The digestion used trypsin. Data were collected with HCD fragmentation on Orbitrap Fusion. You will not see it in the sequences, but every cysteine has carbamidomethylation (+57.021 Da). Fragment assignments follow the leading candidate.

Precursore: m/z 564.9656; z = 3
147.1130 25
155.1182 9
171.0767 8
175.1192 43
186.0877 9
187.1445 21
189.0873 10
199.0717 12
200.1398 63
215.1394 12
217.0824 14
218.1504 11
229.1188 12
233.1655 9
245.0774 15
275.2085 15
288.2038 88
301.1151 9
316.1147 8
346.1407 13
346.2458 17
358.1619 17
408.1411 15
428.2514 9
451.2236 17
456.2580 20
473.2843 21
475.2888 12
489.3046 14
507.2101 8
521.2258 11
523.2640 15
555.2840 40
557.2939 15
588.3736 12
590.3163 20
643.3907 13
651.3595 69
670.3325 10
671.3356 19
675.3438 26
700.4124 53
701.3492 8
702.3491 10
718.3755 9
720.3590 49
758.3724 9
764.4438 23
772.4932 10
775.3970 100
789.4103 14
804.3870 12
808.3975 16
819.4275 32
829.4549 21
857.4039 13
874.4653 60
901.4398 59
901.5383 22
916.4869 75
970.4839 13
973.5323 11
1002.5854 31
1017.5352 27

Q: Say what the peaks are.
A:
| m/z | ion |
|---|---|
| 147.1130 | y1 |
| 275.2085 | y2 |
| 346.2458 | y3 |
| 475.2888 | y4 |
| 590.3163 | y5 |
| 718.3755 | y6 |
| 775.3970 | y7 |
| 874.4653 | y8 |
| 973.5323 | y9 |
| 200.1398 | b2 |
| 428.2514 | b4 |
| 557.2939 | b5 |
| 720.3590 | b6 |
| 819.4275 | b7 |
| 701.3492 | y6-NH3 |
| 758.3724 | y7-NH3 |
| 702.3491 | b6-H2O |
| 301.1151 | internal GQD |
| 316.1147 | internal DEA |
| 358.1619 | internal LDE |
| 408.1411 | internal DEY |
| 507.2101 | internal DEYV |
| 521.2258 | internal LDEY |

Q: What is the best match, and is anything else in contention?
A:
1. AKLDEYVVGQDEAKK, 99%

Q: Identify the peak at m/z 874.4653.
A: m/z 874.4653 is due to y8, that is, the last 8 residues (VGQDEAKK), charge 1+.

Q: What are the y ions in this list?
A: y1, y2, y3, y4, y5, y6, y7, y8 and y9.

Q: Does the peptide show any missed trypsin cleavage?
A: 2 missed, following K2 and K14.

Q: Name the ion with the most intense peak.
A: The peak at m/z 775.3970 is y7: the last 7 residues (GQDEAKK), charge 1+.